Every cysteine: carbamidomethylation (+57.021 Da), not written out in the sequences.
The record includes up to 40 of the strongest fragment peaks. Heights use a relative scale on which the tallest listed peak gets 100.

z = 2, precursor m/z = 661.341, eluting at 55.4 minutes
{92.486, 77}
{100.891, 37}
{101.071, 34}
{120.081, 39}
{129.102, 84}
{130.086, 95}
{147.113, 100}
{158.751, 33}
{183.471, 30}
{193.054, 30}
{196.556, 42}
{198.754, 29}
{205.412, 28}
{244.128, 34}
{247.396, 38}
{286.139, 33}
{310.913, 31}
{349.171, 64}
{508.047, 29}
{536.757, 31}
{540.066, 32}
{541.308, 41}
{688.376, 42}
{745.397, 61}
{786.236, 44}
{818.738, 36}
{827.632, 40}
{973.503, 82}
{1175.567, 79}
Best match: RALEAFGLDSDK
Confidence: high
Close rivals: none
Modified residues: none
Molecular formula: C57H92N16O20
Backbone bonds with an ion: 5 of 11
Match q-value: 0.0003
From protein: Serine hydroxymethyltransferase (SHMT1, A0A671WIA5)
Assigned peaks:
147.113 → y1 +K
349.171 → y3 +SD
541.308 → b5
688.376 → b6 +F
745.397 → b7 +G
973.503 → b9 +LD
1175.567 → b11 +SD
129.102 → y1-H2O
130.086 → y1-NH3
244.128 → y2-H2O
286.139 → int. GLD
120.081 → F immonium

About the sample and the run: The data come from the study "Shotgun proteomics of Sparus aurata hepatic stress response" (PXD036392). Sample species: Sparus aurata. Cleaved with trypsin. Measurements were performed with Q Exactive as the instrument.